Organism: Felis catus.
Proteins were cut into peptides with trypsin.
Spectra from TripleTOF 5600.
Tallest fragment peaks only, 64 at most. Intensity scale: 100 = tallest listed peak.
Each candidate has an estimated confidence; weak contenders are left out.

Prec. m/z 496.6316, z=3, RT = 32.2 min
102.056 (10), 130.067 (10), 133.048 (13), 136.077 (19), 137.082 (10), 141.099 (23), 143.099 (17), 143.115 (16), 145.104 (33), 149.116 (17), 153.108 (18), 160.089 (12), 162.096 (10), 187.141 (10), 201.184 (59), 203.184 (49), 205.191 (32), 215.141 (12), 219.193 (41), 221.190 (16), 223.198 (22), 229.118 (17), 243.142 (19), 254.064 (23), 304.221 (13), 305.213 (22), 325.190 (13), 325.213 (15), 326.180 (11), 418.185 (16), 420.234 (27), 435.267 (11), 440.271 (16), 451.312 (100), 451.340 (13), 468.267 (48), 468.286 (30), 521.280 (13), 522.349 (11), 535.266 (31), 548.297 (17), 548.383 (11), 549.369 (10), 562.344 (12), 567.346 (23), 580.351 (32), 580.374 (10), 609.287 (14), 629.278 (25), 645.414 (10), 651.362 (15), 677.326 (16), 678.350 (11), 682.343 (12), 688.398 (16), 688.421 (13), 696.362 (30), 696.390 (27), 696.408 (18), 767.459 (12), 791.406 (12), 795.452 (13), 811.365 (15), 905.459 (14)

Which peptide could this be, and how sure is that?
1. (itraq8)-YVEVLEK(itraq8) (very strong, 98%)

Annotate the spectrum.
102.056 [immonium E], 136.077 [immonium Y], 305.213 [intact tag], 451.312 [y1], 562.344 [y2-H2O], 567.346 [b2], 580.351 [y2], 696.390 [b3], 767.459 [a4], 795.452 [b4]

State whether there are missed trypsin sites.
No site was missed.

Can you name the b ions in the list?
b2, b3 and b4.

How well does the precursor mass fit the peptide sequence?
The theoretical value, m/z 496.6358, yields a relative error of -8.5 ppm.

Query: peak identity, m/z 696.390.
The ion b3 accounts for m/z 696.390: the first 3 residues (YVE), charge 1+.